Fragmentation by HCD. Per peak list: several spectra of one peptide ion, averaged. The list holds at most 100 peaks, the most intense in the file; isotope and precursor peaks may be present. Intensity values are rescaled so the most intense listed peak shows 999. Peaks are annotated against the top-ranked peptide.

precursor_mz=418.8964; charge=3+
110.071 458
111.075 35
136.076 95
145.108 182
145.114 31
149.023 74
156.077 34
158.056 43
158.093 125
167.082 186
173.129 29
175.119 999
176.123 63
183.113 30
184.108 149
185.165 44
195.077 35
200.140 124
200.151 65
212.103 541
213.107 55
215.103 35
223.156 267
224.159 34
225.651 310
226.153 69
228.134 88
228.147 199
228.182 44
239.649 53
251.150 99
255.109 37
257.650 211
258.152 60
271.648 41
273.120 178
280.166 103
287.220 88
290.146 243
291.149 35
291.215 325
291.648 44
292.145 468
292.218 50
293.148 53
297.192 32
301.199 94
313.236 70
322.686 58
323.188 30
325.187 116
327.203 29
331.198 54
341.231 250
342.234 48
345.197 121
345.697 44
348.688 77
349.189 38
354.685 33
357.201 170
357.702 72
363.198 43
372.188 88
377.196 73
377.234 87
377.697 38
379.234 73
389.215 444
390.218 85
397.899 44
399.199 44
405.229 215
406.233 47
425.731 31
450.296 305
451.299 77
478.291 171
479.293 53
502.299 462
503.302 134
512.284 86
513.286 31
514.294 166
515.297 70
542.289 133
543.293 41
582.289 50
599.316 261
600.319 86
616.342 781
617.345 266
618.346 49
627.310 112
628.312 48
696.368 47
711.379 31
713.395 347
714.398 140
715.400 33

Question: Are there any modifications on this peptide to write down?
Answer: Yes, this peptide has an iTRAQ 4-plex tag on the N-terminus and oxidation on M1.

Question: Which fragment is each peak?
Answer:
y1 175.119
y2 290.146
y3 389.215
y4 502.299
y5 616.342
y6 713.395
y6 2+ 357.201
y7 2+ 425.731
b1 292.145
b2 405.229
b3 542.289
b3 2+ 271.648
b5 2+ 377.196
y1-NH3 158.093
y2-NH3 273.120
y3-NH3 372.188
y5-NH3 599.316
y6-NH3 696.368
y6-NH3 2+ 348.688
b2-CH4SO 341.231
b3-CH4SO 478.291
a2 377.234
a3 514.294
int. PN-CO 184.108
int. NI-CO 200.140
int. PN 212.103
int. VD 215.103
int. IH-CO 223.156
int. NI 228.134
int. IH 251.150
int. PNI 325.187
int. NIV 327.203
H immonium 110.071
intact tag 145.108
H immonium M+1 111.075
y1 M+1 176.123
int. PN M+1 213.107
int. IH-CO M+1 224.159
y2 M+1 291.149
b1 M+1 293.148
b2-CH4SO M+1 342.234
y6-NH3 2+ M+1 349.189
y6 2+ M+1 357.702
b5 2+ M+1 377.697
y3 M+1 390.218
b2 M+1 406.233
b3-CH4SO M+1 479.293
y4 M+1 503.302
a3 M+1 515.297
b3 M+1 543.293
y5-NH3 M+1 600.319
y5 M+1 617.345
y5 M+2 618.346
y6 M+1 714.398
y6 M+2 715.400

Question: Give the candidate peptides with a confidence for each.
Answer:
- (+144.10)-M(+15.99)IHPNIVDR (confidence 99%)

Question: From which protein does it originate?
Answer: High molecular weight rhoptry protein 3 (RhopH3, Q8I395), residues 633 to 641.